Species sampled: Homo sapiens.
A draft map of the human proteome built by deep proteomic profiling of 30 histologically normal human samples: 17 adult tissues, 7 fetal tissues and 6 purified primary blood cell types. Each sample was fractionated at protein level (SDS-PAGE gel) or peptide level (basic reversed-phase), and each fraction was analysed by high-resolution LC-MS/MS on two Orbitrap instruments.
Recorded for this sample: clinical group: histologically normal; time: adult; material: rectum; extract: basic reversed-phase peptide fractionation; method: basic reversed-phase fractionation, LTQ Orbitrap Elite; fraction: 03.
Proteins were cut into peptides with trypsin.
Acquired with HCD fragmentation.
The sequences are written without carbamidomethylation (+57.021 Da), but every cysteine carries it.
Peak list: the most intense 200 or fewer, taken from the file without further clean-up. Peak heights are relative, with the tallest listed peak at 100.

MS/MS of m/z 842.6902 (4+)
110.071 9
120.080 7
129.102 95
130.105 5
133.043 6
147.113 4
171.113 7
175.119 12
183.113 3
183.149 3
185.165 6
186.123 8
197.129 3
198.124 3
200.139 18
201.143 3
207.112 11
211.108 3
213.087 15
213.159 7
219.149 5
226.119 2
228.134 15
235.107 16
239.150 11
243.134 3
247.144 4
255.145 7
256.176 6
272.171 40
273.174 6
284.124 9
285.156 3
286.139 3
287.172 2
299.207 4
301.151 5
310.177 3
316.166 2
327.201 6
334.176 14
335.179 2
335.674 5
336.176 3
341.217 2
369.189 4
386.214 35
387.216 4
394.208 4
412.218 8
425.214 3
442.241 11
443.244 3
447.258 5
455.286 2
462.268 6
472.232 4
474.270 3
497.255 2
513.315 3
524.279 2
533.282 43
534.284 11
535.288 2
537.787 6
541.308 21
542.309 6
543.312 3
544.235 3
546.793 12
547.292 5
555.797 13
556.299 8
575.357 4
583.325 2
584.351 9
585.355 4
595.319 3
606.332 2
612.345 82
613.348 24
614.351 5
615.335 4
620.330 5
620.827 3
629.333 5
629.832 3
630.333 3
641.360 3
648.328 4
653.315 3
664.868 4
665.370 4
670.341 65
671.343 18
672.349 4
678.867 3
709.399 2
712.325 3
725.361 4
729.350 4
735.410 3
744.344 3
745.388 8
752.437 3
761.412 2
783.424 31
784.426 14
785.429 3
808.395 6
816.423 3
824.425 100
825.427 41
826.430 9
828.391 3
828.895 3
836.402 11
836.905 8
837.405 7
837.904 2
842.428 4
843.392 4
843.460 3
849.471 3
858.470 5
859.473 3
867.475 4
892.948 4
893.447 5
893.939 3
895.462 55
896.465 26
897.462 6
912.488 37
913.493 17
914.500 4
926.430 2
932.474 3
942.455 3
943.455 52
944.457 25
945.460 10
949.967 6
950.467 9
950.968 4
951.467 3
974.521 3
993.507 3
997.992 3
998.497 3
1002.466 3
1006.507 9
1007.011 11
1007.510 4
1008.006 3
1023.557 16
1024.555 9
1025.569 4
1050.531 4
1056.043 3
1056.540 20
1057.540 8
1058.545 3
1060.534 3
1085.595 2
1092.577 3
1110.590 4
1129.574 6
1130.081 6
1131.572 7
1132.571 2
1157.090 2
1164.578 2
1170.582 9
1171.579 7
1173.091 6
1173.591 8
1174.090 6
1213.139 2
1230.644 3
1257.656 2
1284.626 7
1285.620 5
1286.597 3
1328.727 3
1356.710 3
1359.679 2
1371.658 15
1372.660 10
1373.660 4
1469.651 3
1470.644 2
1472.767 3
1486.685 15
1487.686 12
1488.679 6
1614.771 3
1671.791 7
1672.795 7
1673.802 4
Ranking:
1. VRGEVAPDAKSFVLNLGKDSNNLCLHFNPR - 0.99
Modifications: only the fixed ones
Molecular formula: C147H235N45O44S
Precursor error: +1.8 ppm
Matched intensity: 80%
Cleavages seen: 27 of 29
Source protein: Galectin-1 (LGALS1, P09382)
Position in protein: 20-49
Protein's organism: Homo sapiens
Peak identities:
- 175.12: y1
- 272.17: y2
- 386.21: y3
- 533.28: y4
- 670.34: y5
- 335.67: y5^2+
- 783.42: y6
- 943.46: y7
- 472.23: y7^2+
- 1056.54: y8
- 1170.58: y9
- 1284.63: y10
- 1371.66: y11
- 1486.69: y12
- 1614.77: y13
- 1671.79: y14
- 836.40: y14^2+
- 892.95: y15^2+
- 949.97: y16^2+
- 1006.51: y17^2+
- 1056.04: y18^2+
- 1129.57: y19^2+
- 1173.09: y20^2+
- 256.18: b2
- 442.24: b4
- 541.31: b5
- 612.35: b6
- 709.40: b7
- 824.43: b8
- 895.46: b9
- 1023.56: b10
- 1110.59: b11
- 555.80: b11^2+
- 1257.66: b12
- 629.33: b12^2+
- 678.87: b13^2+
- 735.41: b14^2+
- 1213.14: b23^2+
- 255.15: y2-NH3
- 369.19: y3-NH3
- 653.32: y5-NH3
- 926.43: y7-NH3
- 1469.65: y12-NH3
- 997.99: y17-NH3^2+
- 1164.58: y20-NH3^2+
- 239.15: b2-NH3
- 120.08: b2-NH3^2+
- 425.21: b4-NH3
- 524.28: b5-NH3
- 595.32: b6-NH3
- 1092.58: b11-H2O
- 546.79: b11-H2O^2+
- 620.33: b12-H2O^2+
- 513.32: a5
- 584.35: a6
- 171.11: VA internal
- 185.17: VL-CO internal
- 186.12: GK internal
- 200.14: AK internal
- 207.11: SF-CO internal
- 213.09: PD internal
- 213.16: VL internal
- 219.15: FV-CO internal
- 228.13: LN internal
- 235.11: SF internal
- 247.14: FV internal
- 284.12: APD internal
- 285.16: NLG internal
- 286.14: GEV internal
- 287.17: AKS internal
- 299.21: LGK internal
- 301.15: GKD internal
- 316.17: SFV-H2O internal
- 327.20: VLN internal
- 334.18: SFV internal
- 341.22: LNL internal
- 412.22: PDAK internal
- 447.26: SFVL internal
- 462.27: KSFV internal
- 474.27: FVLN internal
- 110.07: imm(H)
- 133.04: imm(C(cam))
- 201.14: AK internal isotope
- 273.17: y2 isotope
- 335.18: SFV internal isotope
- 336.18: y5^2+ isotope
- 387.22: y3 isotope
- 443.24: b4 isotope
- 534.28: y4 isotope
- 535.29: y4 2nd isotope
- 542.31: b5 isotope
- 543.31: b5 2nd isotope
- 547.29: b11-H2O^2+ isotope
- 556.30: b11^2+ isotope
- 585.36: a6 isotope
- 613.35: b6 isotope
- 614.35: b6 2nd isotope
- 620.83: b12-H2O^2+ isotope
- 629.83: b12^2+ isotope
- 630.33: b12^2+ 2nd isotope
- 671.34: y5 isotope
- 672.35: y5 2nd isotope
- 784.43: y6 isotope
- 785.43: y6 2nd isotope
- 825.43: b8 isotope
- 826.43: b8 2nd isotope
- 836.91: y14^2+ isotope
- 837.41: y14^2+ 2nd isotope
- 837.90: y14^2+ 3rd isotope
- 893.45: y15^2+ isotope
- 896.47: b9 isotope
- 897.46: b9 2nd isotope
- 944.46: y7 isotope
- 945.46: y7 2nd isotope
- 950.47: y16^2+ isotope
- 950.97: y16^2+ 2nd isotope
- 951.47: y16^2+ 3rd isotope
- 998.50: y17-NH3^2+ isotope
- 1007.01: y17^2+ isotope
- 1007.51: y17^2+ 2nd isotope
- 1008.01: y17^2+ 3rd isotope
- 1024.56: b10 isotope
- 1057.54: y8 isotope
- 1058.55: y8 2nd isotope
- 1130.08: y19^2+ isotope
- 1171.58: y9 isotope
- 1173.59: y20^2+ isotope
- 1174.09: y20^2+ 2nd isotope
- 1285.62: y10 isotope
- 1372.66: y11 isotope
- 1373.66: y11 2nd isotope
- 1470.64: y12-NH3 isotope
- 1487.69: y12 isotope
- 1488.68: y12 2nd isotope
- 1672.80: y14 isotope
- 1673.80: y14 2nd isotope